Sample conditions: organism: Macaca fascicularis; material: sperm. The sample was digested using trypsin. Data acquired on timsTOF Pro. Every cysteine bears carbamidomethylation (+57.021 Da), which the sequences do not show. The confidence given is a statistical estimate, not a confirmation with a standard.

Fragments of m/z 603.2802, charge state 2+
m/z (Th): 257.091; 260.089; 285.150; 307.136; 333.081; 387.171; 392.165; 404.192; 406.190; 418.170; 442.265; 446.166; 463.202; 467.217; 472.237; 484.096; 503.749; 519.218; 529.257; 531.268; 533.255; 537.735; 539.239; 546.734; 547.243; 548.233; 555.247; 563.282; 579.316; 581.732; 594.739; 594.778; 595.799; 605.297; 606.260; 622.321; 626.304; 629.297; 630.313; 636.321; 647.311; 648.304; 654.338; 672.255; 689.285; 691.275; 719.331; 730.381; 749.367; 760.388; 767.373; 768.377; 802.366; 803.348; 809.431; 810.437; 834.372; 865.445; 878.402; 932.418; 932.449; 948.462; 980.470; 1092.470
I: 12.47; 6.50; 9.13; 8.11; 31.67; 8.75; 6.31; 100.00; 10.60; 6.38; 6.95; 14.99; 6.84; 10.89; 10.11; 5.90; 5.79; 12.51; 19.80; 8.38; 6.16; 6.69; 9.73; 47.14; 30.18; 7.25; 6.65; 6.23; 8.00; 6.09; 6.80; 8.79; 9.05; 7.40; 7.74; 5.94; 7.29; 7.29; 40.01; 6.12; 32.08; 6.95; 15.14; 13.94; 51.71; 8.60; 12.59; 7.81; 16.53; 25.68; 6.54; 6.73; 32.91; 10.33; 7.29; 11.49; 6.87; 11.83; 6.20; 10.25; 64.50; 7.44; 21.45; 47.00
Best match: ICGDLKDPCK
How sure: near certain
Calculated monoisotopic mass: 1204.5580 Da
Error: -10.1 ppm
Bond coverage: 6 of 9
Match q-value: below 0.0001
Precursor neutral mass: 1204.546 Da
Order taken from the database: G3-D4, P8-K10
Peak identities: {"y3 +PCK": 404.192, "y4 +D": 519.218, "y5 +K": 647.311, "y6 +L": 760.388, "y8 +GD": 932.449, "y9 +C": 1092.470, "y9^2": 546.734, "b4": 446.166, "b7 +LKD": 802.366, "y5-18": 629.297, "y9-18^2": 537.735, "a4": 418.170, "int. CGD": 333.081, "int. DLKD": 472.237}